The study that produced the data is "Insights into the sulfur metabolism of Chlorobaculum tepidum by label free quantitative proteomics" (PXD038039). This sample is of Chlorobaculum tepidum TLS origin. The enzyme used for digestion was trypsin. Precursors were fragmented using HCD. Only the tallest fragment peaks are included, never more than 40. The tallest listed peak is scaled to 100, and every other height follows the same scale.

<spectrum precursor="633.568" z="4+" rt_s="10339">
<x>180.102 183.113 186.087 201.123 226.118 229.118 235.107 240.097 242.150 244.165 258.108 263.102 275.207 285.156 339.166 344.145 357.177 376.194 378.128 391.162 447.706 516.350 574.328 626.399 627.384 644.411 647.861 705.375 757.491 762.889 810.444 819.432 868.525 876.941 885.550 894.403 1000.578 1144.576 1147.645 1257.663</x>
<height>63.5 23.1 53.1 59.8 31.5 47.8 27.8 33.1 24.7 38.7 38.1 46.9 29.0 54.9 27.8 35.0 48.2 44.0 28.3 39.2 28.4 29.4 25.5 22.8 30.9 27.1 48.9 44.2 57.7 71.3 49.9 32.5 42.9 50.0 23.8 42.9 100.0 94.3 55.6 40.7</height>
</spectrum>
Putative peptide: LM(ox)KNEFDLDDFFDQLQQLKK (prob. 99%)
Theoretical neutral mass: 2530.2414 Da | Intensity explained: 64% | Bond coverage: 12 of 19 | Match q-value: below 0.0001 | Protein's organism: Chlorobaculum tepidum
Peaks accounted for:
m/z 275.207: y2
m/z 516.350: y4
m/z 644.411: y5
m/z 757.491: y6
m/z 885.550: y7
m/z 1000.578: y8
m/z 1147.645: y9
m/z 574.328: y9++
m/z 647.861: y10++
m/z 705.375: y11++
m/z 762.889: y12++
m/z 819.432: y13++
m/z 876.941: y14++
m/z 894.403: b7
m/z 447.706: b7++
m/z 627.384: y5-NH3
m/z 868.525: y7-NH3
m/z 201.123: internal DL-CO
m/z 229.118: internal DL
m/z 235.107: internal FD-CO
m/z 242.150: internal QL
m/z 263.102: internal FD
m/z 344.145: internal DLD
m/z 357.177: internal DQL
m/z 378.128: internal DDF
m/z 391.162: internal NEF